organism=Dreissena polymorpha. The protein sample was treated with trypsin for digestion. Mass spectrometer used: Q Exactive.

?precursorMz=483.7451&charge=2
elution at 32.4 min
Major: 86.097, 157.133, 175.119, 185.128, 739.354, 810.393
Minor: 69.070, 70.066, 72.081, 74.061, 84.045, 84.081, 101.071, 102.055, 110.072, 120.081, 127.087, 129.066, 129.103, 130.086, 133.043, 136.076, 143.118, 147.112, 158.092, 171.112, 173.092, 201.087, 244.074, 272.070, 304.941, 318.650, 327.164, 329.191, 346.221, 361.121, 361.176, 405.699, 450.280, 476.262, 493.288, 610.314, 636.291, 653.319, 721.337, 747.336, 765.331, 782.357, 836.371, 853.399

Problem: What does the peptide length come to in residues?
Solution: Number of residues: 7.

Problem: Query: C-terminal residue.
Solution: Arginine (R)

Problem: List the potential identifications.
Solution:
1. IAEC(+57.02)FK(+43.01)R (confidence 90%)

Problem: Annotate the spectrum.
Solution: 84.045: Imm-E-H2O, 86.097: Imm-L/I, 102.055: Imm-E, 120.081: Imm-F, 133.043: Imm-C(cam), 157.133: a2, 158.092: y1-NH3, 173.092: int. AE-CO, 175.119: y1, 185.128: b2, 201.087: int. AE, 318.650: y4-NH3^2, 327.164: y4^2, 329.191: y2-NH3, 346.221: y2, 361.121: int. AEC(+57.02), 476.262: y3-NH3, 493.288: y3, 636.291: y4-NH3, 653.319: y4, 765.331: y5-NH3, 782.357: y5, 836.371: y6-NH3, 853.399: y6

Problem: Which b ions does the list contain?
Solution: b2.